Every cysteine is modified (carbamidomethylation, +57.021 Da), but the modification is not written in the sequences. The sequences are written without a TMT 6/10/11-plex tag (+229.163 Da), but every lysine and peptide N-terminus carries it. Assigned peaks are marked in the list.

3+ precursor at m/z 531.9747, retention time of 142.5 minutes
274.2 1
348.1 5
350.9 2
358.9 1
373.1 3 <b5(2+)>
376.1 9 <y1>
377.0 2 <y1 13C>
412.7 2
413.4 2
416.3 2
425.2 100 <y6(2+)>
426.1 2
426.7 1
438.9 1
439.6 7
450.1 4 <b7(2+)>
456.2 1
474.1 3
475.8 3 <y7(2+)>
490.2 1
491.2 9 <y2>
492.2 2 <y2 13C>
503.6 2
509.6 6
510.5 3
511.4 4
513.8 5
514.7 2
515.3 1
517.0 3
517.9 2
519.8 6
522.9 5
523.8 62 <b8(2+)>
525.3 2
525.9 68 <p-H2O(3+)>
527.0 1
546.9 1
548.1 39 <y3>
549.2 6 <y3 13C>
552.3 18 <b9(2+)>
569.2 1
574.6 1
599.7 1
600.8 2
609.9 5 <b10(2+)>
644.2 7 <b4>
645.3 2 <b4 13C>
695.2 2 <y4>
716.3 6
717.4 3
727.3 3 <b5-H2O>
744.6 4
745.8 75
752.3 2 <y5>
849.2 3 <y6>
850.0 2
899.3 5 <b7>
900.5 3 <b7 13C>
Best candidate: ILGMTPGFGDK (confidence 0.99)
Modified residues: only the fixed ones
Chemical formula: C67[13C]8H122N14[15N]2O19S
Theoretical neutral mass: 1592.9002 Da
Error: +1.3 ppm
Cleavages seen: 7 of 10
Observed mass: 1592.902 Da
Residues whose order the peaks leave open: I1-M4

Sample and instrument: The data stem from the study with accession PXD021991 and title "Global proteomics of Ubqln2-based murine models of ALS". Species in the dataset: Homo sapiens and Mus musculus. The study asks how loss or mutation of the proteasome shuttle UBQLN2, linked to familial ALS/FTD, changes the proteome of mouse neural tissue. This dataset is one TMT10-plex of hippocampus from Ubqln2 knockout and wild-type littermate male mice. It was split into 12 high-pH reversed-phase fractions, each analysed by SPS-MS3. Proteins were digested with trypsin. Fragmented by CID. The fragment scans are low resolution (about ±0.5 m/z).